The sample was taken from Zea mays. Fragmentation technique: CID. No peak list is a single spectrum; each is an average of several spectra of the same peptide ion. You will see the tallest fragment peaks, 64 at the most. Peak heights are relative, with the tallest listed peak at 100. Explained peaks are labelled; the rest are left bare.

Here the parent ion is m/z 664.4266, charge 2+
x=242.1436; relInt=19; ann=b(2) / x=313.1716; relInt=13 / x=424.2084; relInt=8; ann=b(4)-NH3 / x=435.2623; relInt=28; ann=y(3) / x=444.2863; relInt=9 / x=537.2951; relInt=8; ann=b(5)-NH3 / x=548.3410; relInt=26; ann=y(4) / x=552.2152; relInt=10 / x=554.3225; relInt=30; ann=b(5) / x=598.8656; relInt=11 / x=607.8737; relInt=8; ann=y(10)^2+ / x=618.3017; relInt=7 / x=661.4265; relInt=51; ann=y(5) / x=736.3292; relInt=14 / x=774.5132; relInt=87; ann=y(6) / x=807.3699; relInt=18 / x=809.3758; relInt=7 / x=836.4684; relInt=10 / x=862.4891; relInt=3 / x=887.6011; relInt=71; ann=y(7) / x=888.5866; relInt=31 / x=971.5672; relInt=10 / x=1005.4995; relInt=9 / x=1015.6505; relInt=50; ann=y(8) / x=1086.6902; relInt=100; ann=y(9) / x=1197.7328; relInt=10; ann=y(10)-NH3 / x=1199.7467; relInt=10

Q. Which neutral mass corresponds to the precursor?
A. The neutral mass is 1326.839 Da, from (m/z − 1.00728) × 2.

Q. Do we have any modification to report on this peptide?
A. Modifications to report: none.

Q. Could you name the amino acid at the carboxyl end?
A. R = arginine.

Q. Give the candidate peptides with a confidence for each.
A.
#1 LQAQLLLLFLR - near certain, 99%

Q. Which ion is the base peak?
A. m/z 1086.6902, ion y(9), the last 9 residues (AQLLLLFLR), charge 1+.